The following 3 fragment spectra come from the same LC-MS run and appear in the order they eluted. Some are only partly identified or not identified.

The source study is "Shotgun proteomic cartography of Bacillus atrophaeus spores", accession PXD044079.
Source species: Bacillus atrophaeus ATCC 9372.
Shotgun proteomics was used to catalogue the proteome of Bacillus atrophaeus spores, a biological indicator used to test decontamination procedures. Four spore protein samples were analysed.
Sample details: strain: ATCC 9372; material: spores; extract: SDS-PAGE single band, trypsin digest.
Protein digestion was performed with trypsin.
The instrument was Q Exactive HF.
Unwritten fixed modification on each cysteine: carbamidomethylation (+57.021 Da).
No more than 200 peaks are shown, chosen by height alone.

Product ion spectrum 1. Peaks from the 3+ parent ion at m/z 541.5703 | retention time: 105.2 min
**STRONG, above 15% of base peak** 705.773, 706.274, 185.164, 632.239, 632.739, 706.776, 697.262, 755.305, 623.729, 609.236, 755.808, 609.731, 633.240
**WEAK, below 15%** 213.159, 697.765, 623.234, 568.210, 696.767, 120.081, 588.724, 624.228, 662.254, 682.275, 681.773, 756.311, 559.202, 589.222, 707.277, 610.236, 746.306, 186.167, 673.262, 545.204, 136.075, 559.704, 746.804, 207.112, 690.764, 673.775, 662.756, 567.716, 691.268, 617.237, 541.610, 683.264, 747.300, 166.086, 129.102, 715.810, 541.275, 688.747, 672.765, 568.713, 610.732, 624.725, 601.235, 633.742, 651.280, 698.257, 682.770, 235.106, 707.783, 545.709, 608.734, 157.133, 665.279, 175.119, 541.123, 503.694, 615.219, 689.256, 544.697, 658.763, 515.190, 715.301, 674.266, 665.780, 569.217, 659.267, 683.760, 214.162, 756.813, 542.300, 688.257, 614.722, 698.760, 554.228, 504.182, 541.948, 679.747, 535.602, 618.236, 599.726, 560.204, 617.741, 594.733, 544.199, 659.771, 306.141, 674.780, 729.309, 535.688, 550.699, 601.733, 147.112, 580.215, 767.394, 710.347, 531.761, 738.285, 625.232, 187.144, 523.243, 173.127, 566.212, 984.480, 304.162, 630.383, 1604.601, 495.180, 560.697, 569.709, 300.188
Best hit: unknown
Observed mass: 1621.689 Da

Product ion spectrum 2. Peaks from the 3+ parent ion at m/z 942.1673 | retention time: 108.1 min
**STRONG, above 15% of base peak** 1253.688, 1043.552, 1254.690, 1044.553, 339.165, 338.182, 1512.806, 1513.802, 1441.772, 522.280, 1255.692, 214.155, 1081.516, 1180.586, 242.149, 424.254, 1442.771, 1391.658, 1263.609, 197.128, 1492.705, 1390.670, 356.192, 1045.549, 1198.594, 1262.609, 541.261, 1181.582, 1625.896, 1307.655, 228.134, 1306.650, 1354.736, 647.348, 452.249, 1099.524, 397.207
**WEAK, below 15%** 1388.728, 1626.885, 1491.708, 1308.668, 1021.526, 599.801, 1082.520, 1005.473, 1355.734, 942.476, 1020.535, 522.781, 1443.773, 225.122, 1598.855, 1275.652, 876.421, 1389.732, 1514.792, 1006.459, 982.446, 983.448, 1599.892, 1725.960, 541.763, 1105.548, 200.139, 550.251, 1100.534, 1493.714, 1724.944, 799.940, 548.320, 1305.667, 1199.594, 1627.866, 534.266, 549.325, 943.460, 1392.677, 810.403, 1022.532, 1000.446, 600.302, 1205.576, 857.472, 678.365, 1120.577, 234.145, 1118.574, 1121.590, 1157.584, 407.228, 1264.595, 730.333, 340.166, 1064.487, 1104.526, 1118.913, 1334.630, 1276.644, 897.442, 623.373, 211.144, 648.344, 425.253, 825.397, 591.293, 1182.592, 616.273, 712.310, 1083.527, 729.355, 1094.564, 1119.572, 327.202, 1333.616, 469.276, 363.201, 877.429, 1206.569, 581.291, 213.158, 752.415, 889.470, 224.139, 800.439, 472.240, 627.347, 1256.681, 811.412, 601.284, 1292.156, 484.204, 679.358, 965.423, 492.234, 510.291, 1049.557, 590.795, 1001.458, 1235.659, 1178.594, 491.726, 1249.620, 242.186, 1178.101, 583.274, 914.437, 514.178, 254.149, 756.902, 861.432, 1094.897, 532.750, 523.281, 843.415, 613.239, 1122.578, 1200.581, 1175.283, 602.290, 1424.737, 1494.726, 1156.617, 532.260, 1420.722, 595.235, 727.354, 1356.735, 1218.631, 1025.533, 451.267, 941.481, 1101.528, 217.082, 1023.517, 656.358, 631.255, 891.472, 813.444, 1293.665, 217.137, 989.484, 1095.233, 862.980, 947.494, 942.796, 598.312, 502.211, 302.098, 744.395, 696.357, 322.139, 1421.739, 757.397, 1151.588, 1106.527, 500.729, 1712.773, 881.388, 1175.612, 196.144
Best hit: no peptide assigned
Observed mass: 2823.480 Da
Seems to contain ions of: QLNIEEGDTVVIASTPIPGHELIYSK, 3+, precursor 941.83. Ions: 234.145 (y2) | 242.149 (b2) | 356.192 (b3) | 397.207 (y3) | 469.276 (b4) | 510.291 (y4) | 623.373 (y5) | 752.415 (y6) | 1043.552 (y9) | 1099.524 (b10) | 1198.594 (b11) | 1253.688 (y11) | 1354.736 (y12) | 1441.772 (y13) | 1512.806 (y14) | 1625.896 (y15)

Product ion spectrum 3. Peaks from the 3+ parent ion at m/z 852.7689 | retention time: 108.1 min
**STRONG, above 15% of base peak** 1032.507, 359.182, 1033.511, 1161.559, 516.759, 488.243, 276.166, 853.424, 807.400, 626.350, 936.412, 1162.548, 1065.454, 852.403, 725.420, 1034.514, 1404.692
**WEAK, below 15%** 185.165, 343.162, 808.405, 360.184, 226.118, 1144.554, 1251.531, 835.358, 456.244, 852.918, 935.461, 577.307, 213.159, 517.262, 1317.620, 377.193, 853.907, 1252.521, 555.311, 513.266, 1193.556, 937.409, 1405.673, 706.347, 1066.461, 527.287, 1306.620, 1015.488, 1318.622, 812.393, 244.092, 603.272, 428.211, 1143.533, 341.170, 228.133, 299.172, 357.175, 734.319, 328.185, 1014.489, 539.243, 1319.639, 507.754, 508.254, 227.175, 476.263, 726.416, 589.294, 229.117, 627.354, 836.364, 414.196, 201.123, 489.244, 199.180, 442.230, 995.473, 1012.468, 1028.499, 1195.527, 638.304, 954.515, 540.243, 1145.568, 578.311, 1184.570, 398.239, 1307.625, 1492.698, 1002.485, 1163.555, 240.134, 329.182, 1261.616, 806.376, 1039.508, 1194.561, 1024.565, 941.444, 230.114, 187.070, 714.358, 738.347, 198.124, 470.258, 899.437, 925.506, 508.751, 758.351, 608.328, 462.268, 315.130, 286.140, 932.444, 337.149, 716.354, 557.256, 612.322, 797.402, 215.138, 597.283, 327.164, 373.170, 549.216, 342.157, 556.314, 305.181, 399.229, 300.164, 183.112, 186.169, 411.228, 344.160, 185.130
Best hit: no confident match
Observed mass: 2555.285 Da
Seems to contain ions of: YKGLGEMNATQLWETTMDPDTR, 3+, precursor 853.06. Ions: 276.166 (y2) | 462.268 (b4) | 488.243 (y4) | 603.272 (y5) | 835.358 (y7) | 936.412 (y8) | 1065.454 (y9) | 1193.556 (b11) | 1251.531 (y10)